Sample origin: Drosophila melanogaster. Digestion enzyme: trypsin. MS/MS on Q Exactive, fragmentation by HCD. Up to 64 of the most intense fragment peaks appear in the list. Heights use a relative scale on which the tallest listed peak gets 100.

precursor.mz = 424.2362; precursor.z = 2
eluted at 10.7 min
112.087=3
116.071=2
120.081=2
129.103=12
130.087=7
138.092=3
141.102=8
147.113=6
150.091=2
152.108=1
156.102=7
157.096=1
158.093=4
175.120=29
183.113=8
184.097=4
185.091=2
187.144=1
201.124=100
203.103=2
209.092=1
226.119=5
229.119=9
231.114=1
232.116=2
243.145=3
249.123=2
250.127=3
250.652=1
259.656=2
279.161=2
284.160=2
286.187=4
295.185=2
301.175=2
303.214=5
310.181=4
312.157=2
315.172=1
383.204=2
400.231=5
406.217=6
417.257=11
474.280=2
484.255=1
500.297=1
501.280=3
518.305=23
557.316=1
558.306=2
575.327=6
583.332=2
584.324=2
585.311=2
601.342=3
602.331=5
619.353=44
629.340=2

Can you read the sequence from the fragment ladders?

The neutral mass is 846.458 Da for the 2+ precursor at m/z 424.2362.

The y-ion series, read from the C-terminus, with a start of 19.018 (water plus a proton):
y1 175.120: +156.102 = R
y2 303.214: +128.094 = K
y3 417.257: +114.043 = N
y4 518.305: +101.048 = T
y5 619.353: +101.048 = T
Final y -> MH+: 228.11 = maybe D + L/I, or E + V, or M + P; order not shown

What the steps support is [228.11 Da]TTNKR; they leave the rest open.

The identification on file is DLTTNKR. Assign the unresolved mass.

228.11: DL, 228.111 by calculation
Peptide mass: 846.456 Da (calculated).

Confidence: 99%
Assigned peaks: [(201.124, "a2"), (619.353, "y5"), (175.120, "y1"), (518.305, "y4"), (417.257, "y3"), (229.119, "b2"), (602.331, "y5-17"), (303.214, "y2"), (400.231, "y3-17"), (286.187, "y2-17"), (310.181, "y5^2"), (158.093, "y1-17"), (601.342, "y5-18"), (243.145, "int(NK)"), (501.280, "y4-17"), (112.087, "imm. R-17"), (185.091, "int(TT-18)"), (259.656, "y4^2"), (203.103, "int(TT)"), (301.175, "y5-18^2"), (312.157, "b3-18"), (500.297, "y4-18"), (250.652, "y4-18^2")]